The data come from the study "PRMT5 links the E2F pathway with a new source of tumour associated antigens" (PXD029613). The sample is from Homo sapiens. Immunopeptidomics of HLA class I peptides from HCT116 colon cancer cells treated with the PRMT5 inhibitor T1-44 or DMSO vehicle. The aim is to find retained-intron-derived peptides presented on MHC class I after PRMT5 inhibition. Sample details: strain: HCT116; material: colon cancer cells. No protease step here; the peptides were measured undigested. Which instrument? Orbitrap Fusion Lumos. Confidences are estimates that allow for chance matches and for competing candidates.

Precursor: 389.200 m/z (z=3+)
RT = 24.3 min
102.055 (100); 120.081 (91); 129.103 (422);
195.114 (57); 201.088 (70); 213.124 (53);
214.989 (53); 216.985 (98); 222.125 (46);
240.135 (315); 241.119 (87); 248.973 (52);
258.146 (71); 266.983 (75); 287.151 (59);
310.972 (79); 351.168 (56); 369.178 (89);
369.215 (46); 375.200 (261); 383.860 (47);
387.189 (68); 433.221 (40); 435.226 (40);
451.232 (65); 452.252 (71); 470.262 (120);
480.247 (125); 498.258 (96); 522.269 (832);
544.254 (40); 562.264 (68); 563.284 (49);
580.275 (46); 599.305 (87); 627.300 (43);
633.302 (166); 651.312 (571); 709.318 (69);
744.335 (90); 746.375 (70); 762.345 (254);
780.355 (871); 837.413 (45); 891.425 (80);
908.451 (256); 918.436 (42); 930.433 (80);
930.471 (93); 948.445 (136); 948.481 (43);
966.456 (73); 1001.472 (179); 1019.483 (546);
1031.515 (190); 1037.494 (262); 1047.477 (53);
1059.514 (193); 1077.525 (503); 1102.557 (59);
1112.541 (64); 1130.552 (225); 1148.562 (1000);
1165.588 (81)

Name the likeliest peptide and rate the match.
1. KEKEEFREA: 99%

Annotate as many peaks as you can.
m/z 102.055: immonium E
m/z 120.081: immonium F
m/z 201.088: y2-H2O
m/z 240.135: b2-H2O
m/z 241.119: b2-NH3
m/z 258.146: b2
m/z 369.178: int. EKE-H2O
m/z 369.215: b3-NH3
m/z 375.200: y3
m/z 387.189: int. EKE
m/z 433.221: int. EFR
m/z 498.258: b4-NH3
m/z 522.269: y4
m/z 562.264: int. EEFR
m/z 627.300: b5-NH3
m/z 633.302: y5-H2O
m/z 651.312: y5
m/z 762.345: y6-H2O
m/z 780.355: y6
m/z 891.425: y7-NH3
m/z 908.451: y7
m/z 930.471: b7-NH3
m/z 1019.483: y8-H2O
m/z 1037.494: y8
m/z 1059.514: b8-NH3
m/z 1165.588: parent

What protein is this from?
Serine/threonine-protein kinase MARK2 (MARK2, Q7KZI7), residues 680 to 688.

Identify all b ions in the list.
b2.

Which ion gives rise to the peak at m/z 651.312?
The ion y5 accounts for m/z 651.312: the last 5 residues (EFREA), charge 1+.

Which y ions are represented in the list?
y3, y4, y5, y6, y7 and y8.